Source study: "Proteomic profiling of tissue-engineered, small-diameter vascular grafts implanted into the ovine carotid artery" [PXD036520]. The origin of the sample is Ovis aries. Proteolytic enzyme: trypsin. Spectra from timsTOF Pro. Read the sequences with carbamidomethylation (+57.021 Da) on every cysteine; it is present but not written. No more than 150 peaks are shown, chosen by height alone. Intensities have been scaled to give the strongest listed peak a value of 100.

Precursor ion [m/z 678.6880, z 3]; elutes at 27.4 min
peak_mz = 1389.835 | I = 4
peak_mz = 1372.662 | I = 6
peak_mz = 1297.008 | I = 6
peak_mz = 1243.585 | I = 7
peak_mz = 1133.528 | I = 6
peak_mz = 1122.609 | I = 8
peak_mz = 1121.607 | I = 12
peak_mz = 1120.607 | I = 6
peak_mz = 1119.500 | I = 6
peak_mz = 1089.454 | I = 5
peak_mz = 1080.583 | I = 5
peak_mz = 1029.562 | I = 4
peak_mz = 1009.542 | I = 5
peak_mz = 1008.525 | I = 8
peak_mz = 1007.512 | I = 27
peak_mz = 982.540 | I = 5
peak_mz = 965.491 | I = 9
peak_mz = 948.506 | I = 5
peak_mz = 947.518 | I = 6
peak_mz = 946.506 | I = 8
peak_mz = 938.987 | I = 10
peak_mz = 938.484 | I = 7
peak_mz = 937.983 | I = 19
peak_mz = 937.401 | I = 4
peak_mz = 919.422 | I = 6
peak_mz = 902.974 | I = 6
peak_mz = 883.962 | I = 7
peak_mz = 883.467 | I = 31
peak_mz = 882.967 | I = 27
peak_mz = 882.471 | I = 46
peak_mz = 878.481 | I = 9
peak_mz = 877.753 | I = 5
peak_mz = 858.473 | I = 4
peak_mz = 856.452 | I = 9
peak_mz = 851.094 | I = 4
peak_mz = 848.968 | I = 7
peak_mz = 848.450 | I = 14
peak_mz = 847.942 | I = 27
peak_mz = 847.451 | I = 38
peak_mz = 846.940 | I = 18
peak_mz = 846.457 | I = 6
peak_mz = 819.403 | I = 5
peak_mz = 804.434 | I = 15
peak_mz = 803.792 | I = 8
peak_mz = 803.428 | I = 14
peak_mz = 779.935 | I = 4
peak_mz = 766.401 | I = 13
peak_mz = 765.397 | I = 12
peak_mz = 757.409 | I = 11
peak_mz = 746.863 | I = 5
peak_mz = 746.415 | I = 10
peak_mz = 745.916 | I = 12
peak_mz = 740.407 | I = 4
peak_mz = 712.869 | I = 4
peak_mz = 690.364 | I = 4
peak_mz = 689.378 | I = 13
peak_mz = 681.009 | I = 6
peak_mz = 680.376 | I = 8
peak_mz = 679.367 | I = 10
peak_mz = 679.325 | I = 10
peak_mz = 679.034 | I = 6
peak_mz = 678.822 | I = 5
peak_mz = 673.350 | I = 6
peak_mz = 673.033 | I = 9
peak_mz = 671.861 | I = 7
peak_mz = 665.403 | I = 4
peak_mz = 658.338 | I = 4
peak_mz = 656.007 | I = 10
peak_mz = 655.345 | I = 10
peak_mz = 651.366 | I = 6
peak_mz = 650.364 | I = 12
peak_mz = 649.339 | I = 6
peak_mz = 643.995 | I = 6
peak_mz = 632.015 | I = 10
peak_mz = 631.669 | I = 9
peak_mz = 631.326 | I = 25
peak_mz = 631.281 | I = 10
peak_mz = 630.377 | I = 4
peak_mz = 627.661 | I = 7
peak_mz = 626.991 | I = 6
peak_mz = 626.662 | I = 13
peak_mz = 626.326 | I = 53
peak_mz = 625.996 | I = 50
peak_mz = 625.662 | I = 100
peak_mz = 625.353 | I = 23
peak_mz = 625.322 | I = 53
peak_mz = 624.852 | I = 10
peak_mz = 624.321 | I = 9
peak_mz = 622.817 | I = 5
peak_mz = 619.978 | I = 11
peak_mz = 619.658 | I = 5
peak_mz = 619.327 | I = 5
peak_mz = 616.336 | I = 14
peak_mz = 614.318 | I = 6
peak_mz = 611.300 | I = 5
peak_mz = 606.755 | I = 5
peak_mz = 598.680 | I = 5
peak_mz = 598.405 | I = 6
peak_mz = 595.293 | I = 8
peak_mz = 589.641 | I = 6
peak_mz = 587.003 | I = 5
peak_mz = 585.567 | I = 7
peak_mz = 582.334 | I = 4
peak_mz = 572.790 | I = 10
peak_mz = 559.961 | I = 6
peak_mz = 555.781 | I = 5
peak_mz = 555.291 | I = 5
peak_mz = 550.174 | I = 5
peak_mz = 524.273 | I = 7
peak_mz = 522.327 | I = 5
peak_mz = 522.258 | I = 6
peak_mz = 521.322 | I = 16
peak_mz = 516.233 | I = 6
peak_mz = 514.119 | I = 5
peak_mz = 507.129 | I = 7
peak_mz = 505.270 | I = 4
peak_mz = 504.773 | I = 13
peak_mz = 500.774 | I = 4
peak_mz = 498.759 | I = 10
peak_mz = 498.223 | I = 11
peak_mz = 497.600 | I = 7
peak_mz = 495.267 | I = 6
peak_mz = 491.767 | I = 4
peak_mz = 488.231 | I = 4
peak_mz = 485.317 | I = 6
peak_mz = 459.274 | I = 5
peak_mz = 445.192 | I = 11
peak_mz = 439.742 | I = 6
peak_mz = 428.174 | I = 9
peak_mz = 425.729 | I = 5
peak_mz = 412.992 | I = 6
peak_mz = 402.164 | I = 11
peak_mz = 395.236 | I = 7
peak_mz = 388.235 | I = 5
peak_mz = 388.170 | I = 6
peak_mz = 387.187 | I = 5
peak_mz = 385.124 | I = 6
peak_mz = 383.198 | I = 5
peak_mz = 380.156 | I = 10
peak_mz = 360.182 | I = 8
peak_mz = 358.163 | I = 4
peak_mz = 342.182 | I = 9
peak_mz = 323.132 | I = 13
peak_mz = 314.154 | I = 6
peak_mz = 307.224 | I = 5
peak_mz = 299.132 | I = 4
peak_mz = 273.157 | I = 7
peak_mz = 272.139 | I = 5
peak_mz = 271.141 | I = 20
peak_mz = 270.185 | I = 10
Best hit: AAQASDLEKIELDEKAFR (near certain, 99%)
Modified residues: none
Formula: C88H144N24O31
Mass error: -0.4 ppm
Bond coverage: 13 of 17
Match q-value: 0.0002
Precursor neutral mass: 2033.042 Da
Stretches of unproven order: K15-R18
Ions assigned:
- 271.141: b3
- 342.182: b4
- 358.163: int. DLE
- 383.198: y6(2+)
- 387.187: int. ASDL
- 402.164: int. QASD
- 439.742: y7(2+)
- 445.192: int. SDLE
- 495.267: y8-18(2+)
- 521.322: y4
- 522.327: y4 M+1
- 616.336: y10-17(2+)
- 624.852: y10(2+)
- 650.364: y5
- 651.366: y5 M+1
- 689.378: y11(2+)
- 745.916: y12(2+)
- 746.415: y12(2+) M+1
- 765.397: y6
- 803.428: y13(2+)
- 846.940: y14(2+)
- 847.942: b16-18(2+)
- 848.450: b16-18(2+) M+1
- 878.481: y7
- 882.471: y15(2+)
- 882.967: y15(2+) M+1
- 883.467: y15(2+) M+2
- 883.962: y15(2+) M+3
- 937.983: y16-17(2+)
- 938.484: y16-17(2+) M+1
- 938.987: y16-17(2+) M+2
- 946.506: y16(2+)
- 1007.512: y8
- 1009.542: b10-18
- 1120.607: y9